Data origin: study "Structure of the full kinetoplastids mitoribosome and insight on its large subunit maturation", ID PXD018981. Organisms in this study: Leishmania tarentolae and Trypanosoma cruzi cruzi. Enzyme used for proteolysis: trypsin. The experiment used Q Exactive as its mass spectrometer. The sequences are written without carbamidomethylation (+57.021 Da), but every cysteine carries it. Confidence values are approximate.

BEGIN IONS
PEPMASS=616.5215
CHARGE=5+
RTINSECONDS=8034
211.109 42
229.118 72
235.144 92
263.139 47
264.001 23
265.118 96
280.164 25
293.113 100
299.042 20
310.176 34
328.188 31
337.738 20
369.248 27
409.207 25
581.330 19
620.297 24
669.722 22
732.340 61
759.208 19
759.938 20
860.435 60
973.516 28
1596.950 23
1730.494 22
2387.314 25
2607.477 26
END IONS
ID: EVVYEPTVVGELDKYDGVLLKDFHASR, uncertain, 60%
Matched peaks: 211.109 is b(2)-H2O; 229.118 is b(2); 310.176 is b(3)-H2O; 328.188 is b(3); 620.297 is b(5); 732.340 is y(6); 860.435 is y(7); 973.516 is y(8)